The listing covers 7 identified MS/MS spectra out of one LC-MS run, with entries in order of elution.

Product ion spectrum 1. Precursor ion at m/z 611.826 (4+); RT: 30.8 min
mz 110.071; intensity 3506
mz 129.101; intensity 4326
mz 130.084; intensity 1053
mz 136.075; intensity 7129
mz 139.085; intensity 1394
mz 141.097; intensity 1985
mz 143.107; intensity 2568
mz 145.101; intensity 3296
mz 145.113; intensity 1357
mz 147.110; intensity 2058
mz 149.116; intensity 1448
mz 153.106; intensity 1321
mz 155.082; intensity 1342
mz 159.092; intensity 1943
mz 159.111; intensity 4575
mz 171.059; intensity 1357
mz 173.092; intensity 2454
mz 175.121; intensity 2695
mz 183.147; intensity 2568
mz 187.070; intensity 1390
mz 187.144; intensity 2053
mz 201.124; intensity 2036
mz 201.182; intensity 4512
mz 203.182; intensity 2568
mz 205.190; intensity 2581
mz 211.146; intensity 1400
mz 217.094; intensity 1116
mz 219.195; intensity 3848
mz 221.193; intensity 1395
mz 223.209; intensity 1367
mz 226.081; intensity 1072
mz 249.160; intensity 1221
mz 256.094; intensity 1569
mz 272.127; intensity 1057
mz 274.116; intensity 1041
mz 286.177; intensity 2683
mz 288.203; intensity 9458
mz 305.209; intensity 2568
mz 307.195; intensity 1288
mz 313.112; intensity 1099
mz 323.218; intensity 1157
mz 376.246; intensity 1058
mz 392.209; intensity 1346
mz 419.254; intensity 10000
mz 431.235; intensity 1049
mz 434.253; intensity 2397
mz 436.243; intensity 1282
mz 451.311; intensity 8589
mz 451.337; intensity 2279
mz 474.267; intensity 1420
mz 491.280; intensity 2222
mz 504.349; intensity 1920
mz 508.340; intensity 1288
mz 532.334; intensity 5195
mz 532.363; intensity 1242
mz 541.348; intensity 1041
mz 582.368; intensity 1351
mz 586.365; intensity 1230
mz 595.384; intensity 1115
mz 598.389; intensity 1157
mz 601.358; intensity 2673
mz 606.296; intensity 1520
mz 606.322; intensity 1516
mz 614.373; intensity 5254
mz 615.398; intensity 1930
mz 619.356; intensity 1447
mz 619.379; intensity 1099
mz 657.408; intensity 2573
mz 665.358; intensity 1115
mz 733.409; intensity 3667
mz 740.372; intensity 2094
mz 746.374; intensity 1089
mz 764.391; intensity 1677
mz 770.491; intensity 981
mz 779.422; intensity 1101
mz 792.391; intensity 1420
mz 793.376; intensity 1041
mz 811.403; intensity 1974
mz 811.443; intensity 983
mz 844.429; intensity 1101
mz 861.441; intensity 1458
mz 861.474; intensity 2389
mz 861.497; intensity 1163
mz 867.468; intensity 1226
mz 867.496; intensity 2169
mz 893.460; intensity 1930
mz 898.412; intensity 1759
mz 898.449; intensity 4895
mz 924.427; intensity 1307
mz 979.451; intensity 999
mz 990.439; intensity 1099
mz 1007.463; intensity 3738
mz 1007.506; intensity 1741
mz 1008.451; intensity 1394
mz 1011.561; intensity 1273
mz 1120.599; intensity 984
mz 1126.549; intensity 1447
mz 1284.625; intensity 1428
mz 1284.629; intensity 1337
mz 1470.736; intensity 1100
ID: (itraq8)-NISNQLSVGTDISAEHADLR
Match probability: 0.90
Ions assigned: {"immonium H": 110.071, "y1+": 175.121, "y2+": 288.203, "b1+": 419.254, "y4+": 474.267, "a2+": 504.349, "b2+": 532.334, "b3-H2O+": 601.358, "b3+": 619.379, "b4+": 733.409, "y6+": 740.372, "y15++": 792.391, "y7+": 811.403, "b5+": 861.474, "y8+": 898.449, "y10+": 1126.549, "y12+": 1284.625, "y14+": 1470.736}

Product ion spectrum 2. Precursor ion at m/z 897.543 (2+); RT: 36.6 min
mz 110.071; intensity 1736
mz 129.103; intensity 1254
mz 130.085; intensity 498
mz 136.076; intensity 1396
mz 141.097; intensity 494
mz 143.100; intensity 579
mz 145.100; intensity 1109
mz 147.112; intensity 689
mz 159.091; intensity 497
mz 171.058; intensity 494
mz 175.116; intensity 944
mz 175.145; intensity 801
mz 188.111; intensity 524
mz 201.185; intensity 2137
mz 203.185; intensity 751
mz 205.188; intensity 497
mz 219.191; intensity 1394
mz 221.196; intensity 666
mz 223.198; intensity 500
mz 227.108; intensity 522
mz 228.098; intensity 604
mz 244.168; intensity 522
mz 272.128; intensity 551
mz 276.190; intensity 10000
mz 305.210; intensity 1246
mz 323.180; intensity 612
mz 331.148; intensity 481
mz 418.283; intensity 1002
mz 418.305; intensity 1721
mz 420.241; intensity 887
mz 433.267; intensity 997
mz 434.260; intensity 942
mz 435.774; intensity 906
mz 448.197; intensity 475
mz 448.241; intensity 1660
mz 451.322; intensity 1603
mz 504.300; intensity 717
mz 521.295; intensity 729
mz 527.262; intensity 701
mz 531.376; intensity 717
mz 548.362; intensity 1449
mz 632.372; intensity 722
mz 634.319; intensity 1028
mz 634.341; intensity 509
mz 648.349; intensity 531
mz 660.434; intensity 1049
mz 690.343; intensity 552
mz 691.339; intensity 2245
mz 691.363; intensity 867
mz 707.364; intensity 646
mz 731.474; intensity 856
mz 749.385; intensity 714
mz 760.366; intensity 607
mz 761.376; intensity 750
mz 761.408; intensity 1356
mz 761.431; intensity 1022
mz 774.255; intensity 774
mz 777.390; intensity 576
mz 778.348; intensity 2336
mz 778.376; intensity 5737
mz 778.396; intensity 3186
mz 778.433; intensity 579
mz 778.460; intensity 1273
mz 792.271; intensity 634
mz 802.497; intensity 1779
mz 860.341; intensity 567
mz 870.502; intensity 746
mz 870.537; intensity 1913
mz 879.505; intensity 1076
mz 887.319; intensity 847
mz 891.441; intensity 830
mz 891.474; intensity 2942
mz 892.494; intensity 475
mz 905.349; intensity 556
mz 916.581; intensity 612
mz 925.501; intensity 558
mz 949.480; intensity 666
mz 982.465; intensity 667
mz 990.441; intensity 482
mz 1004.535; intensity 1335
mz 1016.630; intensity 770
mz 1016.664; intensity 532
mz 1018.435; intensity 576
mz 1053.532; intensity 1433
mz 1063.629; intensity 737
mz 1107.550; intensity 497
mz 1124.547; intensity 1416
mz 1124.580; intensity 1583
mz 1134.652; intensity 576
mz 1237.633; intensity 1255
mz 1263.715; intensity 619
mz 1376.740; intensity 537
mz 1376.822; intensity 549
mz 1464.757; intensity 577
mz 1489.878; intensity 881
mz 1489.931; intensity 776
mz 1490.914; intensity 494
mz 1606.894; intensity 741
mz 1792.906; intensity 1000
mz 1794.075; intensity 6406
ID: (itraq8)-LLEAAITPETK(itraq8)
Match probability: 0.90
Ions assigned: {"tag ion": 305.210, "b1+": 418.305, "y1+": 451.322, "b2+": 531.376, "b3+": 660.434, "b4+": 731.474, "y4-NH3+": 761.431, "y4+": 778.460, "b5+": 802.497, "y5+": 879.505, "b7+": 1016.630, "y7+": 1063.629, "y8+": 1134.652, "y9+": 1263.715, "precursor+": 1794.075}

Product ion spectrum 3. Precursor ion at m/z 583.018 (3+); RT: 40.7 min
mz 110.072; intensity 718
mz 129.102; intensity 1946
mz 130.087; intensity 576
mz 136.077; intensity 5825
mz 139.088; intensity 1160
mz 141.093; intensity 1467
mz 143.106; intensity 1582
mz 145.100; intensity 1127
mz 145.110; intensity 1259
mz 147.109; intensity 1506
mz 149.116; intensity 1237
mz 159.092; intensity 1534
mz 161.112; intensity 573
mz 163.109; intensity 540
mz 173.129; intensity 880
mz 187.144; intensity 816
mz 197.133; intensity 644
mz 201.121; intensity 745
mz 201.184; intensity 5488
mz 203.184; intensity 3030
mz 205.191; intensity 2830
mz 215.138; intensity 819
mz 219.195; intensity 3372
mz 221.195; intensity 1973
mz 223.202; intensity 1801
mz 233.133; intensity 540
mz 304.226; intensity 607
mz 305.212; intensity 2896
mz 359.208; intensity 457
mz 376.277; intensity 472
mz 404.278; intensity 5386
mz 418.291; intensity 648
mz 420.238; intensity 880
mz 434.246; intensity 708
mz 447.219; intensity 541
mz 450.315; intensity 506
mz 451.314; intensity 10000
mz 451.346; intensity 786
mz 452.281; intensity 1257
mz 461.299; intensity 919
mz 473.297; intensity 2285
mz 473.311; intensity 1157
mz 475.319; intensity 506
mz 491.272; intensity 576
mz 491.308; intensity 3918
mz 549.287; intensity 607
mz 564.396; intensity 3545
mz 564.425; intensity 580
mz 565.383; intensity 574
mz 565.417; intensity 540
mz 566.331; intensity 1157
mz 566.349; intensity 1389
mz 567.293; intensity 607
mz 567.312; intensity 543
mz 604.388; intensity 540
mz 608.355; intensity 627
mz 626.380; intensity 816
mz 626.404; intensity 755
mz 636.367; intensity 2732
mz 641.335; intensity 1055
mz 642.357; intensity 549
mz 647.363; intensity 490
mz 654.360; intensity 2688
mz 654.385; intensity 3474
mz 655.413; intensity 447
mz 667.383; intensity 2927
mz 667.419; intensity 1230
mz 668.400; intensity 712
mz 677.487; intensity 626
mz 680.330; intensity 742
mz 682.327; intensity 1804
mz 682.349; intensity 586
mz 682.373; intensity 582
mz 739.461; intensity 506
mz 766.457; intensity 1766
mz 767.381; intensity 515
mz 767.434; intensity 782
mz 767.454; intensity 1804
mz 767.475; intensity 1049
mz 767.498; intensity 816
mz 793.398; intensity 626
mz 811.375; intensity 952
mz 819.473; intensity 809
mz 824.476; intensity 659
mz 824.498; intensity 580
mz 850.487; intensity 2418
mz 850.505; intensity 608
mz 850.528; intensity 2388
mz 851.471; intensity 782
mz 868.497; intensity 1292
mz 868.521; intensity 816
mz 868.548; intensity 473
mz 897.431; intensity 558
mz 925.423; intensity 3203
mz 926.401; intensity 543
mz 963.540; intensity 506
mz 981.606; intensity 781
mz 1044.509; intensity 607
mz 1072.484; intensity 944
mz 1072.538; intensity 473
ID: (itraq8)-VSYLTLVTDK(itraq8)
Match probability: 0.99
Ions assigned: {"immonium Y": 136.077, "tag ion": 305.212, "a1+": 376.277, "b1+": 404.278, "y1+": 451.314, "b2-H2O+": 473.297, "b2+": 491.308, "y2+": 566.349, "a3+": 626.380, "b3-H2O+": 636.367, "b3+": 654.385, "y3+": 667.383, "a4+": 739.461, "y4+": 766.457, "b4+": 767.454, "b5-H2O+": 850.505, "b5+": 868.497, "y6-NH3+": 963.540, "b6+": 981.606}

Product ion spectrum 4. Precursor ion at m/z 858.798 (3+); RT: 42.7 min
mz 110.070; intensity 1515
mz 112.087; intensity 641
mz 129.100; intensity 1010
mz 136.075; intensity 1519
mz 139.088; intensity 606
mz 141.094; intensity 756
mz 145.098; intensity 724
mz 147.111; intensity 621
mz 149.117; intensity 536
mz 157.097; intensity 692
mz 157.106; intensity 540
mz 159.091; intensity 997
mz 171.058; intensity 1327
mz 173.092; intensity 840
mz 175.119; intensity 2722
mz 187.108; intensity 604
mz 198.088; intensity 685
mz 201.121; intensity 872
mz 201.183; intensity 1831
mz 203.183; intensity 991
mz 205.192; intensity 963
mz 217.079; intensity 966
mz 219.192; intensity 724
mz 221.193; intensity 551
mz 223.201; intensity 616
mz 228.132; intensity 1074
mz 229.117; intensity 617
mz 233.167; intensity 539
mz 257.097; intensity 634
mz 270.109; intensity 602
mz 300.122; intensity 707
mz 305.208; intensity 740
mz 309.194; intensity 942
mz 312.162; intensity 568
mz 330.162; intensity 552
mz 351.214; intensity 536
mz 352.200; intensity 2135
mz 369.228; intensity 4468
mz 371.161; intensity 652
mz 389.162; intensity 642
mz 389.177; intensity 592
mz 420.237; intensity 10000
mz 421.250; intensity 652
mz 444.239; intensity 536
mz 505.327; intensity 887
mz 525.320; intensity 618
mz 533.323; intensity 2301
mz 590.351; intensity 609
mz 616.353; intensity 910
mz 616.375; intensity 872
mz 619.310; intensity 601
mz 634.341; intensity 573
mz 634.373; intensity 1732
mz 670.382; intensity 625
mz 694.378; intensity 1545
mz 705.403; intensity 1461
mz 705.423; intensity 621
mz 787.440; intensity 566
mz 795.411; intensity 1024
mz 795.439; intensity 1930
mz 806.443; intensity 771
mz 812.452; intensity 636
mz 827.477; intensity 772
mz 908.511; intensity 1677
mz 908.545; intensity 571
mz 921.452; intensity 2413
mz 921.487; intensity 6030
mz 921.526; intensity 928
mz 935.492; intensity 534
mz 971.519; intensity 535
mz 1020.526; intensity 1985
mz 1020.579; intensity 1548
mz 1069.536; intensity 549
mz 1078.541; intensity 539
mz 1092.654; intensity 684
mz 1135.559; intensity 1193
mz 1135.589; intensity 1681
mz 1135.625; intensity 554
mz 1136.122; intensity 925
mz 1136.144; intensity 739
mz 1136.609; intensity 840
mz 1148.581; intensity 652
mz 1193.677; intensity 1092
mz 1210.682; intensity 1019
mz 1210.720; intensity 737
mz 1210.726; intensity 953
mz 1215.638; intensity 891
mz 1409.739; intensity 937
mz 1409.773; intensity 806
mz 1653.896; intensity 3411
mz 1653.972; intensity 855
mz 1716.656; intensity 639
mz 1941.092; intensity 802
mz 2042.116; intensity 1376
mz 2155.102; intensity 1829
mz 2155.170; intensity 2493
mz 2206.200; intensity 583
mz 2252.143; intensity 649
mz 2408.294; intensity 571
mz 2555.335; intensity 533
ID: (itraq8)-DLTATDVQSETALLTWRPPR
Match probability: 0.99
Ions assigned: {"immonium R-NH3": 112.087, "int TA-CO": 145.098, "immonium W": 159.091, "int TA": 173.092, "y1+": 175.119, "int VQ": 228.132, "y3-H2O+": 351.214, "y3-NH3+": 352.200, "y3+": 369.228, "b1+": 420.237, "a2+": 505.327, "y4+": 525.320, "b2+": 533.323, "b3-H2O+": 616.353, "b3+": 634.373, "y11++": 670.382, "y5-NH3+": 694.378, "b4+": 705.403, "y6-NH3+": 795.439, "b5+": 806.443, "y6+": 812.452, "y7-NH3+": 908.511, "b6+": 921.487, "y16++": 935.492, "y10-NH3+": 1193.677, "y10+": 1210.720, "y12-NH3+": 1409.739, "y14+": 1653.896, "y19+": 2155.170, "b17+": 2206.200}

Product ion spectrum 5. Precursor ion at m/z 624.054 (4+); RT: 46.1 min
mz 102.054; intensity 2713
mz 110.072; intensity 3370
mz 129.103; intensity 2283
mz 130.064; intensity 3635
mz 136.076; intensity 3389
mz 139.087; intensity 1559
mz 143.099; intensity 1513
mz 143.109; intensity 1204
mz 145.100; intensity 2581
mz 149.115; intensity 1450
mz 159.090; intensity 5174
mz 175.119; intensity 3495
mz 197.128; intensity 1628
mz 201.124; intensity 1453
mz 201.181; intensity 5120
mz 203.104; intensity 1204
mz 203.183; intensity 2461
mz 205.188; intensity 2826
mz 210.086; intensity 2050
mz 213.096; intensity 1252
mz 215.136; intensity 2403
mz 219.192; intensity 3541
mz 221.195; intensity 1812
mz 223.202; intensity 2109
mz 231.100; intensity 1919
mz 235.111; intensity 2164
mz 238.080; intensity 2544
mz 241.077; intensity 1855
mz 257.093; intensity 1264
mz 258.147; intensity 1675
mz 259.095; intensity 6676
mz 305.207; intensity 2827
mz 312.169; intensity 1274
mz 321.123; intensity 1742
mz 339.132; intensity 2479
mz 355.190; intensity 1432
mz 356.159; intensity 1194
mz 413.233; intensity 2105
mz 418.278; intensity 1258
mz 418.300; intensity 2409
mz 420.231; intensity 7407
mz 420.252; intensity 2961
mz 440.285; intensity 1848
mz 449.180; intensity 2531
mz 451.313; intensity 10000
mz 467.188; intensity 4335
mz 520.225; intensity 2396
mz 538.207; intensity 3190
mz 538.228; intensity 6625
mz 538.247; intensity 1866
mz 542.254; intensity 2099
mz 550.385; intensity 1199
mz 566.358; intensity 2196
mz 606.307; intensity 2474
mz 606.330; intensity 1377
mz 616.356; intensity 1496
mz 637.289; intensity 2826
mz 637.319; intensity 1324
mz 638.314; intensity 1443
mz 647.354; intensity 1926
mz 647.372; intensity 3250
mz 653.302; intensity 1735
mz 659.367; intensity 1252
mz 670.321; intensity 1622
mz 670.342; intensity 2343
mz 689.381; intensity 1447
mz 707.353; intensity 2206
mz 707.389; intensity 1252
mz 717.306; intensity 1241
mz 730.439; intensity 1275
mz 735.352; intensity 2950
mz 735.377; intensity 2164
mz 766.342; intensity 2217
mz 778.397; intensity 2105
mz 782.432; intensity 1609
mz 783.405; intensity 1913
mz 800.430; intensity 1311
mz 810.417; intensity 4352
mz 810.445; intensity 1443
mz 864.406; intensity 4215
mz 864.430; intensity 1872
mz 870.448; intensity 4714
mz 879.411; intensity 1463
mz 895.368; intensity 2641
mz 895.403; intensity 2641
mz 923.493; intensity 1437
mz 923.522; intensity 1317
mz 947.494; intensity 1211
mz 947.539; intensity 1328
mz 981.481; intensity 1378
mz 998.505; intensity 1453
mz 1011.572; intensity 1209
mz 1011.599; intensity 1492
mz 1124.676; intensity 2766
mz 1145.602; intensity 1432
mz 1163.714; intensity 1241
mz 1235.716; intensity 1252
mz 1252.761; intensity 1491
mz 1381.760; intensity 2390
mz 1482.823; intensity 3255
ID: (itraq8)-DWEELQQDFQSLQETHR
Match probability: 0.99
Ions assigned: {"immonium E": 102.054, "immonium H": 110.072, "immonium W": 159.090, "y1+": 175.119, "y3+": 413.233, "b2+": 606.330, "y5-NH3+": 653.302, "y5+": 670.321, "a3+": 707.353, "b3+": 735.352, "y6+": 783.405, "b4+": 864.406, "y7+": 870.448, "y8-NH3+": 981.481, "y8+": 998.505}

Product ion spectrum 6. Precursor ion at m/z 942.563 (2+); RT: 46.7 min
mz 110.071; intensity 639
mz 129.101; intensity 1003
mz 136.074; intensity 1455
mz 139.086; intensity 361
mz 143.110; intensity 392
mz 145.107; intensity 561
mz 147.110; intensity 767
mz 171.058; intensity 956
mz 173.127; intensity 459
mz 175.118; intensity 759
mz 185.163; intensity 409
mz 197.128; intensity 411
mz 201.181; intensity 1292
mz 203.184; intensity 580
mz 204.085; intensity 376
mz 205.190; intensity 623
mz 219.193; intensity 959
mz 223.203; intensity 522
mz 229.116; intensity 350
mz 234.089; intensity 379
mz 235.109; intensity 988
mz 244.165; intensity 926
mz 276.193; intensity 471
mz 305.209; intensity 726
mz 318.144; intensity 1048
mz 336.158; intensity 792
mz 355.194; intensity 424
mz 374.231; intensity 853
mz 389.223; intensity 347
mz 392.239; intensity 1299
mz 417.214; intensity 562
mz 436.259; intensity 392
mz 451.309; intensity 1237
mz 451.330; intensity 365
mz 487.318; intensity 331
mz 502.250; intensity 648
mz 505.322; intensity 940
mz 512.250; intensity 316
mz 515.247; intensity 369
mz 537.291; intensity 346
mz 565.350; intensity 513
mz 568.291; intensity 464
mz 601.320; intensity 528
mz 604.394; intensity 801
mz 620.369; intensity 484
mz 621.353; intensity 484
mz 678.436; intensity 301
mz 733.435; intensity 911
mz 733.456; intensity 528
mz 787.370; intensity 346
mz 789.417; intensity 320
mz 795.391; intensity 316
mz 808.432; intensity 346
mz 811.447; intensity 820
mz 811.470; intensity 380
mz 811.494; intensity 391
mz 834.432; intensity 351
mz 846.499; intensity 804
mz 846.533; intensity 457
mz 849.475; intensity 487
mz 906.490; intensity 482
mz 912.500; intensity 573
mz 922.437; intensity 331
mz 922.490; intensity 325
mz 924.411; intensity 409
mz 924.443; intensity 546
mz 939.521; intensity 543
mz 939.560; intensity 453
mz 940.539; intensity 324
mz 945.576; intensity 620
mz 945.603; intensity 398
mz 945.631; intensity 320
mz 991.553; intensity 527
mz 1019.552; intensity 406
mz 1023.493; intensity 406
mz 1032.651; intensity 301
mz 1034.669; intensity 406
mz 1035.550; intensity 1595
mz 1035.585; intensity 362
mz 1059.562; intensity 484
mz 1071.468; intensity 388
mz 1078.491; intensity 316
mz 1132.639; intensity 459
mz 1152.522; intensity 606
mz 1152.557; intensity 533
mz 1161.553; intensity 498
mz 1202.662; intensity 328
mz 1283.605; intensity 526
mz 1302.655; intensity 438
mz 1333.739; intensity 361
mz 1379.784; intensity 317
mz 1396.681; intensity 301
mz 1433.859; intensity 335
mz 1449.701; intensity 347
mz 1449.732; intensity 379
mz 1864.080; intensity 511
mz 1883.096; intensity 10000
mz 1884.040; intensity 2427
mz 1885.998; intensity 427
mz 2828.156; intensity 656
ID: (itraq8)-SIVELVSSSLNK(itraq8)
Match probability: 0.90
Ions assigned: {"tag ion": 305.209, "b1+": 392.239, "y1+": 451.309, "b2-H2O+": 487.318, "b2+": 505.322, "y2+": 565.350, "b3+": 604.394, "y3+": 678.436, "b4+": 733.435, "b5+": 846.533, "y6-NH3+": 922.490, "y6+": 939.521, "b6+": 945.603, "y10+": 1379.784}

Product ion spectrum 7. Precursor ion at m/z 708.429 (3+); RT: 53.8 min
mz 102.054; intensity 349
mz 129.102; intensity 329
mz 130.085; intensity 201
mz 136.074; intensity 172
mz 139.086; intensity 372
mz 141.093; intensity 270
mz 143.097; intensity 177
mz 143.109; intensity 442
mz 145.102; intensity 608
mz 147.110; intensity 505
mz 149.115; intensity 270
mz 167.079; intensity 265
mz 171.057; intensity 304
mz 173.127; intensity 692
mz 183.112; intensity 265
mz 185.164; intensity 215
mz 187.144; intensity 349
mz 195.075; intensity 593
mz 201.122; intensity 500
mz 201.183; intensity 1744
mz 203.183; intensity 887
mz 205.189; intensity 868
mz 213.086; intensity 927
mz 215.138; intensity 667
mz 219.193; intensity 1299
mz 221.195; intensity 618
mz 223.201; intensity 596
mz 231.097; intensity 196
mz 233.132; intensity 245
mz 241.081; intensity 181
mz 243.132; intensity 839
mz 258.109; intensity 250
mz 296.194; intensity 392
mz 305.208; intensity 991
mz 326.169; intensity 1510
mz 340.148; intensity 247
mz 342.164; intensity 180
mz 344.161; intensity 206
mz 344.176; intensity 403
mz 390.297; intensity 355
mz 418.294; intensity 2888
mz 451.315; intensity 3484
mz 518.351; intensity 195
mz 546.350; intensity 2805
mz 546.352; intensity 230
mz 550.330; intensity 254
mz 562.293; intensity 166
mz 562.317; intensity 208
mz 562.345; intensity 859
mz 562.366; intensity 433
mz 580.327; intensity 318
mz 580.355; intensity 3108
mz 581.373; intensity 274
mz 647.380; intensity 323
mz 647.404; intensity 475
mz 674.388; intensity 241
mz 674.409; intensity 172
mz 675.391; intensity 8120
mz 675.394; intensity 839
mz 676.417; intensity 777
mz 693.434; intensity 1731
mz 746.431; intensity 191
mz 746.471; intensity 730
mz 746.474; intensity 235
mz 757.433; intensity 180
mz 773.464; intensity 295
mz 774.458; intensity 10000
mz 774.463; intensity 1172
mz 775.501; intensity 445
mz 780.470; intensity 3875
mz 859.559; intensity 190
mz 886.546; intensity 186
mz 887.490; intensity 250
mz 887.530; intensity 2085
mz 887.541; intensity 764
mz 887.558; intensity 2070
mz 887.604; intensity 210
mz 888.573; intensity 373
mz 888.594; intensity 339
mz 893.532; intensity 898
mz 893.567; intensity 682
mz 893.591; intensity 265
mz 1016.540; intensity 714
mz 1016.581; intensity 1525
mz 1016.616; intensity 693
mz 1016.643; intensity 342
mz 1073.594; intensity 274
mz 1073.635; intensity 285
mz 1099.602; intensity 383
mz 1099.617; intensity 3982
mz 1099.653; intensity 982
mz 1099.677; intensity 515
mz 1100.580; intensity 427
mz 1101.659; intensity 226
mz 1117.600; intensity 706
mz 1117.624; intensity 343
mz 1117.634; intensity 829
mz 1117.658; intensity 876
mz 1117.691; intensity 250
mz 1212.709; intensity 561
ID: (itraq8)-LQEVIETLLSLEK(itraq8)
Match probability: 0.99
Ions assigned: {"immonium E": 102.054, "tag ion": 305.208, "a1+": 390.297, "b1+": 418.294, "y1+": 451.315, "a2+": 518.351, "b2+": 546.352, "y2-H2O+": 562.345, "y2+": 580.355, "a3+": 647.404, "b3+": 675.394, "y3-NH3+": 676.417, "y3+": 693.434, "a4+": 746.471, "b4-NH3+": 757.433, "b4+": 774.463, "y4+": 780.470, "b5+": 887.558, "y5+": 893.567, "b6+": 1016.581, "b7-H2O+": 1099.617, "b7+": 1117.634, "b8-H2O+": 1212.709}

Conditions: The analysed material came from Felis catus. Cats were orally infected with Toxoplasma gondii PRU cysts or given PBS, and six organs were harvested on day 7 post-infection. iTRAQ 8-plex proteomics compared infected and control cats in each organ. Sample details: time: 7 days post-infection. For digestion, trypsin was used. Instrument for these spectra: TripleTOF 5600.